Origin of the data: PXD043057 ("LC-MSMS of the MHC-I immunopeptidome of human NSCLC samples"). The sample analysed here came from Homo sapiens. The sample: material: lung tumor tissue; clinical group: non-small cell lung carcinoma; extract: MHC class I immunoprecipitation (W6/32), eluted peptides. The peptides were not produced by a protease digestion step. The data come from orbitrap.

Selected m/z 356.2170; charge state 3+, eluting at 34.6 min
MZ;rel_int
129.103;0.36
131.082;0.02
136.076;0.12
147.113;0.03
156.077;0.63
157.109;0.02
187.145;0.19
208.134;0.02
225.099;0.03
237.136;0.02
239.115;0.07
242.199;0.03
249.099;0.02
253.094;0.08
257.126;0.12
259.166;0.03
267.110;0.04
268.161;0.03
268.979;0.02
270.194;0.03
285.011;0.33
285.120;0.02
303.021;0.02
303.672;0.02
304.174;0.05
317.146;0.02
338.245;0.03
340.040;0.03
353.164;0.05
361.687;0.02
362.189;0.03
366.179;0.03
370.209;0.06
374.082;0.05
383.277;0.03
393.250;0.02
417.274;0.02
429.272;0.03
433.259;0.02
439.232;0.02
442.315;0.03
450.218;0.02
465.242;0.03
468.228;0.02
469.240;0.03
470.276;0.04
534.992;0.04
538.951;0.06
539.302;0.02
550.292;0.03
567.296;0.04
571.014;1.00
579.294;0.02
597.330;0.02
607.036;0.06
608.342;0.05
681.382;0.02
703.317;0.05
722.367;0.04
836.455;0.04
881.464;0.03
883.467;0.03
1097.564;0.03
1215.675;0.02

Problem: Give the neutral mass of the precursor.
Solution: Take the m/z, subtract 1.00728, multiply what remains by 3, and you get 1065.629 Da.

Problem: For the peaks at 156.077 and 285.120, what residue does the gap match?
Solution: The spacing of 129.043 matches glutamate (E), whose residue mass is 129.043.

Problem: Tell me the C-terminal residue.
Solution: H = histidine.

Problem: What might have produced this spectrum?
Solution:
#1 RILSKALEH - 85%
#2 RLLKTGIEH - 10%
Different peptides fit this precursor.

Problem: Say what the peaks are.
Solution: 156.08 is y1; 267.11 is y2-H2O; 469.24 is y4; 270.19 is b2; 383.28 is b3; 242.20 is a2; 285.12 is y2; 597.33 is y5

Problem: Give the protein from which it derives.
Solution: NACHT, LRR and PYD domains-containing protein 11 (NLRP11, P59045), residues 651 to 659.

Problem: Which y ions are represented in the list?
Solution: y1, y2, y4 and y5.